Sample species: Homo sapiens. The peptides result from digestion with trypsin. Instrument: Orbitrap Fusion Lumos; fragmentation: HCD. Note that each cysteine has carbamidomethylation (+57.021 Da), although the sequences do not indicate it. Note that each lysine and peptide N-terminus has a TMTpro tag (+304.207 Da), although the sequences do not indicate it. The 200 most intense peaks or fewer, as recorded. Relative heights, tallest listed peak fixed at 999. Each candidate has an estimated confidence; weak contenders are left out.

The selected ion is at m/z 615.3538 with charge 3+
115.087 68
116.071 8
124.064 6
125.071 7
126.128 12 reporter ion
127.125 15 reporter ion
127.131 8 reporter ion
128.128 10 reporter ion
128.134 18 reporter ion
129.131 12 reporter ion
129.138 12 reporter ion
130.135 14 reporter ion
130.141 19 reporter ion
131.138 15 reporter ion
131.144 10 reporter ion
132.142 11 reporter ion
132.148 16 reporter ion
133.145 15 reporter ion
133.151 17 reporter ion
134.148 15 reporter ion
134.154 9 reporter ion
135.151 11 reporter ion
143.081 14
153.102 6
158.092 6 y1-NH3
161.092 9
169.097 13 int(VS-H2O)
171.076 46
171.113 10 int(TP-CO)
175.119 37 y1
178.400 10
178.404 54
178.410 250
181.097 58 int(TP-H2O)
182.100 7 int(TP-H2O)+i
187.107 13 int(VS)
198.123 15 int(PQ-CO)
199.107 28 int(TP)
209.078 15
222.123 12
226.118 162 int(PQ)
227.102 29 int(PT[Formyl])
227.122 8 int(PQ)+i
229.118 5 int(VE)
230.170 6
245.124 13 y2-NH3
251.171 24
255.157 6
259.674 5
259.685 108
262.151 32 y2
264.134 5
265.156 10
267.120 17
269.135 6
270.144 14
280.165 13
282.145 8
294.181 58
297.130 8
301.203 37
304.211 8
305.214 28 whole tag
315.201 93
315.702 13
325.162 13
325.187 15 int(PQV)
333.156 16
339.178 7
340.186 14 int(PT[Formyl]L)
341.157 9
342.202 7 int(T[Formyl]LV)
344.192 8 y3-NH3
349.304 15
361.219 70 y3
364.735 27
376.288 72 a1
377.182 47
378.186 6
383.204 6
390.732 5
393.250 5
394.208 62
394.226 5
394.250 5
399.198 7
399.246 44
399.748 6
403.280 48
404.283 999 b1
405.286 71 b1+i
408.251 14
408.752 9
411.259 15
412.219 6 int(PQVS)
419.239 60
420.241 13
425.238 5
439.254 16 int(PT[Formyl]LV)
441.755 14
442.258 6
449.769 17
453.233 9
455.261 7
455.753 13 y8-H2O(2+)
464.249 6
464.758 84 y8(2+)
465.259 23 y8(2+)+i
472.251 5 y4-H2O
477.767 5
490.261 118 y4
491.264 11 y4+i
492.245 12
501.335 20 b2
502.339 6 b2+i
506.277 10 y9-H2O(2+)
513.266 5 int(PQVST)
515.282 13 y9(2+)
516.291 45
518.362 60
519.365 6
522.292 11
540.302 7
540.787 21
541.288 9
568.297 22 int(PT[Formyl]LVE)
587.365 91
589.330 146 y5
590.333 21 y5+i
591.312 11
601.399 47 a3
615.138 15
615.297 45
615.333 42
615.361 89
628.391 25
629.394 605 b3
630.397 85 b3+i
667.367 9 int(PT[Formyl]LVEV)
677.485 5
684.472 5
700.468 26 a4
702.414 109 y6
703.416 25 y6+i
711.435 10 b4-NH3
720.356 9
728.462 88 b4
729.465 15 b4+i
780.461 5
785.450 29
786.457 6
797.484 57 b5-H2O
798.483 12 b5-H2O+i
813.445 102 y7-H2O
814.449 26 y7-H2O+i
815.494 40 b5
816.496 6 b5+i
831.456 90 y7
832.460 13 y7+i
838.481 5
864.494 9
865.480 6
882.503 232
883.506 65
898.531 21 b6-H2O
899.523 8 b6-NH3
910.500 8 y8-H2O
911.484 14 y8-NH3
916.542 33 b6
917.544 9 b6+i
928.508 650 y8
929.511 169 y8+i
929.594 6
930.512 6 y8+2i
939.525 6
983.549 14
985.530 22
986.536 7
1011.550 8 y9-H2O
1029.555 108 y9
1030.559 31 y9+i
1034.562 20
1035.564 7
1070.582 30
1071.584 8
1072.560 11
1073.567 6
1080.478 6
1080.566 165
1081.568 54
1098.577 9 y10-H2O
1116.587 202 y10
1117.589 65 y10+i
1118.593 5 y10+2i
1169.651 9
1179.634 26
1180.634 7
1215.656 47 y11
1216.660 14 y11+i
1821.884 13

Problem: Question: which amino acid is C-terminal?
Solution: The residue is arginine (R).

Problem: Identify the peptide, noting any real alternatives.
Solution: VPQVSTPT[Formyl]LVEVSR (90%)

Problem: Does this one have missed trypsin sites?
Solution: None.

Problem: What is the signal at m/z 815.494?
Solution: Peak m/z 815.494 -> b5: the first 5 residues (VPQVS), charge 1+.